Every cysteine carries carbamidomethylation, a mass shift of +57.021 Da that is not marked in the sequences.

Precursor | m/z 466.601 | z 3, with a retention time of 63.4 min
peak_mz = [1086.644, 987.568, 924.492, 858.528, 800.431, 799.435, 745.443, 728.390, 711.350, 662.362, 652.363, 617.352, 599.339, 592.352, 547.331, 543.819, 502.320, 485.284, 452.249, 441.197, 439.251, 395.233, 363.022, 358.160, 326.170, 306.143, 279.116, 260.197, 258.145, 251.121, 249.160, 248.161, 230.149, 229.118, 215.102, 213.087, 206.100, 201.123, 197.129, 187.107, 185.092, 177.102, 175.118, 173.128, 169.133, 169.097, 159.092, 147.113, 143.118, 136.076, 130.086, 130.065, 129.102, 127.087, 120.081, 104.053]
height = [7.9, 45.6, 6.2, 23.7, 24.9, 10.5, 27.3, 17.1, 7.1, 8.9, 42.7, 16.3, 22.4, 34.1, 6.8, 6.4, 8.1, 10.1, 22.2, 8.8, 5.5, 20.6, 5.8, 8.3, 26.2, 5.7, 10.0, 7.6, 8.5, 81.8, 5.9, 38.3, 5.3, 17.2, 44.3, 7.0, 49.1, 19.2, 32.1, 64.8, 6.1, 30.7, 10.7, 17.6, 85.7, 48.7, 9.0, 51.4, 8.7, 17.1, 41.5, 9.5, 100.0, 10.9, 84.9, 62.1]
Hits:
1. VDPVEIKDELLK - 99%
Chemical formula: C63H108N14O21
Matched intensity: 41%
Backbone bonds with an ion: 9 of 11
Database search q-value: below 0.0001
Taxon: Dreissena polymorpha
Observed mass: 1396.781 Da
Residues whose order the peaks leave open: V1-D2, E9-L10
Peak identities: y1-H2O = 129.102, a2 = 187.107, y1 = 147.113, y8 = 987.568, b2 = 215.102, y1-NH3 = 130.086, y10^2 = 592.352, y6 = 745.443, internal PVE = 326.170, y7 = 858.528, y5-H2O = 599.339, y10^3 = 395.233, y5 = 617.352, y8-H2O^2 = 485.284, internal DPVE = 441.197, internal DEL = 358.160, y4 = 502.320, y9 = 1086.644, y2 = 260.197, y9^2 = 543.819, internal PVEI = 439.251

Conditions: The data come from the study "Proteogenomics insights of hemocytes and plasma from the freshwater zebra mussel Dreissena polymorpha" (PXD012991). The sample originates from Dreissena polymorpha. The proteins had been digested by trypsin. The instrument in this experiment was Q Exactive.